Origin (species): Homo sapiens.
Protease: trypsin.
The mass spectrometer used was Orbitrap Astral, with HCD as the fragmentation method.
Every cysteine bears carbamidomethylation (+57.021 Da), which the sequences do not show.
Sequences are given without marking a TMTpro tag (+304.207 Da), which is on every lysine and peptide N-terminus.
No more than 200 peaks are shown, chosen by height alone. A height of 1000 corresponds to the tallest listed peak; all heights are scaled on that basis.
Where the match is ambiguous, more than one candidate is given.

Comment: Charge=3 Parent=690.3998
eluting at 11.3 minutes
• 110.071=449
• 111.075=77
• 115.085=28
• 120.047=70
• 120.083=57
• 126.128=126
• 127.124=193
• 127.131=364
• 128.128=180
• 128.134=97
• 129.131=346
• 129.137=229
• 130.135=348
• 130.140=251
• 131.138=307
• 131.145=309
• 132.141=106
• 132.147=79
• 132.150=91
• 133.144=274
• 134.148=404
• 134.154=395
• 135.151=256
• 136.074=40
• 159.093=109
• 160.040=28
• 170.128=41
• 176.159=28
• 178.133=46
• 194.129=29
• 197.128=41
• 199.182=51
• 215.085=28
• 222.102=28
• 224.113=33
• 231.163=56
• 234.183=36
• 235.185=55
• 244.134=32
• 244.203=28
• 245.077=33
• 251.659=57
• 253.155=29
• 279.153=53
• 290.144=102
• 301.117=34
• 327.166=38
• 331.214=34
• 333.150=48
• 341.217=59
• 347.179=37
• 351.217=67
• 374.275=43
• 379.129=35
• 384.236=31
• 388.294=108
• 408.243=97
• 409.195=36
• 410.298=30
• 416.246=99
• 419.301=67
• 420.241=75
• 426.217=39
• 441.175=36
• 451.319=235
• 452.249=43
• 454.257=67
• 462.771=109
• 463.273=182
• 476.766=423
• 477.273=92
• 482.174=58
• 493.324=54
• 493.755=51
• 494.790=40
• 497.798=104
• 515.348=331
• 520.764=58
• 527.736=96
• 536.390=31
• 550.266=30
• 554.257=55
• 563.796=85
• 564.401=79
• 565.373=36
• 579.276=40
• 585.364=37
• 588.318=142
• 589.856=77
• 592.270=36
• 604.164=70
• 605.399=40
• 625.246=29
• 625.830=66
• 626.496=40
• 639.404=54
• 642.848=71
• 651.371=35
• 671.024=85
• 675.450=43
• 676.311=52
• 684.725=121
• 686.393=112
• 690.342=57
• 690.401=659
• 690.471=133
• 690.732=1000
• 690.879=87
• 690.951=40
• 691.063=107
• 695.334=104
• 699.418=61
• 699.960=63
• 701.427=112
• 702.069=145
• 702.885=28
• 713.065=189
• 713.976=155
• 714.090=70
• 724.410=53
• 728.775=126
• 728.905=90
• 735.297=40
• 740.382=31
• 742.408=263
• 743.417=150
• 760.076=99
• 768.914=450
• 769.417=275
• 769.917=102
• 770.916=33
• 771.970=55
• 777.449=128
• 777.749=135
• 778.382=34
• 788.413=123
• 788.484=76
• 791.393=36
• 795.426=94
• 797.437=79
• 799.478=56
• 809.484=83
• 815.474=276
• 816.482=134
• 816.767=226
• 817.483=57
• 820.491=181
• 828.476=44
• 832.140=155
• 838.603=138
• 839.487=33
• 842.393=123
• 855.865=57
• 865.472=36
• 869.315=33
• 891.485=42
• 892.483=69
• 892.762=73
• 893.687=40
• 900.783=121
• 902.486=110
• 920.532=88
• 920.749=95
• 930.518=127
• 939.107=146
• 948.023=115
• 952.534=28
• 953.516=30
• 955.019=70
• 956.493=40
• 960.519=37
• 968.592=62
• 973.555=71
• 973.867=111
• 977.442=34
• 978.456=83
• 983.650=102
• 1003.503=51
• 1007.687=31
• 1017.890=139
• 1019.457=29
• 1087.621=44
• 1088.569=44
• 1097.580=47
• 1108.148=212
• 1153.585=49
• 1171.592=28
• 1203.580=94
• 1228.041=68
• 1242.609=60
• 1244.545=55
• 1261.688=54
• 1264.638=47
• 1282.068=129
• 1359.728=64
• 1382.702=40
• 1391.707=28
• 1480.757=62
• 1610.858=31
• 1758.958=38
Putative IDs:
- PLWNHLLNYYK, 0.99
Formula: C88[13C]14H151N19[15N]4O22
Share of listed intensity explained: 43%
Bond coverage: 7 of 10
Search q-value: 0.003
Species: Homo sapiens
Measured neutral mass: 2068.178 Da
Order taken from the database: P1-L2
What each peak is: 451.319 -> y(1) | 777.449 -> y(3) | 891.485 -> y(4) | 515.348 -> b(2) | 701.427 -> b(3) | 815.474 -> b(4) | 952.534 -> b(5) | 476.766 -> b(5)^2 | 589.856 -> b(7)^2 | 374.275 -> a(1) | 684.725 -> prec-NH3^3 | 690.401 -> prec^3 | 341.217 -> int LLN | 441.175 -> int NYY | 554.257 -> int LNYY | 110.071 -> imm H | 136.074 -> imm Y | 159.093 -> imm W | 126.128 -> reporter ion | 127.124 -> reporter ion | 127.131 -> reporter ion | 128.128 -> reporter ion | 128.134 -> reporter ion | 129.131 -> reporter ion | 129.137 -> reporter ion | 130.135 -> reporter ion | 130.140 -> reporter ion | 131.138 -> reporter ion | 131.145 -> reporter ion | 132.141 -> reporter ion | 132.147 -> reporter ion | 132.150 -> reporter ion | 133.144 -> reporter ion | 134.148 -> reporter ion | 134.154 -> reporter ion | 135.151 -> reporter ion | 111.075 -> imm H M+1 | 690.732 -> prec^3 M+1 | 691.063 -> prec^3 M+2 | 816.482 -> b(4) M+1 | 817.483 -> b(4) M+2